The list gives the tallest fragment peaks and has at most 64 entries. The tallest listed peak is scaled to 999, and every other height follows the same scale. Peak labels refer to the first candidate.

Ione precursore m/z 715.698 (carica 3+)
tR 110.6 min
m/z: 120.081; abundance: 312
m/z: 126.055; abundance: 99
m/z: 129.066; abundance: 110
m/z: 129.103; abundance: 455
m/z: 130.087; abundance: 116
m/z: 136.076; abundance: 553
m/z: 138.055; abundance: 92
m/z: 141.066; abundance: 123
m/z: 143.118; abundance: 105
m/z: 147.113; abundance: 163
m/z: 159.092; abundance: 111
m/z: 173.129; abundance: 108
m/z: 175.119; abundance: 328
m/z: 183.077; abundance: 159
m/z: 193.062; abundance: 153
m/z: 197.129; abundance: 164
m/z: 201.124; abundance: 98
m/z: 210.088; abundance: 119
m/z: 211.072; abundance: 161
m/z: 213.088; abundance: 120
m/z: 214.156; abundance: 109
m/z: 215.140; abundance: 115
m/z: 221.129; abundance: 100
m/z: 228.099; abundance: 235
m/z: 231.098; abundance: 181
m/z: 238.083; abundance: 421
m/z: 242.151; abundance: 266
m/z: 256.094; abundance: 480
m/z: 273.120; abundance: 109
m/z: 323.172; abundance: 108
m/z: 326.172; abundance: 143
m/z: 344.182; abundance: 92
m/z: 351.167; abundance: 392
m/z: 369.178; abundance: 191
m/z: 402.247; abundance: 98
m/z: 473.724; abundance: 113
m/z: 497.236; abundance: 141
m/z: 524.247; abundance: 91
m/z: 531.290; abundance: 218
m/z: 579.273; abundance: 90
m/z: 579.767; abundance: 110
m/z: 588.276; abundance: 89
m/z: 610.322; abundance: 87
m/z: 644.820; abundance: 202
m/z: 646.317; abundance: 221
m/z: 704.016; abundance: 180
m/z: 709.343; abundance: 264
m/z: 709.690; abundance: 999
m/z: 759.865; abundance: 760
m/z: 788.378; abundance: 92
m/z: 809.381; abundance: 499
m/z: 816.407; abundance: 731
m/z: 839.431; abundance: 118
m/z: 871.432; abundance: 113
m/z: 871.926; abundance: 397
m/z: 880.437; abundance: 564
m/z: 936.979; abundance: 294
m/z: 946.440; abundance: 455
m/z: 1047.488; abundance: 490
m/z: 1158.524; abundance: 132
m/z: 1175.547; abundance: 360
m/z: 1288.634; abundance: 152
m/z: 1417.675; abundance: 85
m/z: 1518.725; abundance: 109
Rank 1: unassigned
Observed mass: 2144.072 Da

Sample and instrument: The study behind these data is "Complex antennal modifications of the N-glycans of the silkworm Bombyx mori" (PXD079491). Sample organism: Bombyx mori. Sample conditions: extract: HILIC glycopeptide enrichment, trypsin in-solution digest. The proteins were cleaved with trypsin. Tandem mass spectra were obtained on Q Exactive HF by means of HCD fragmentation.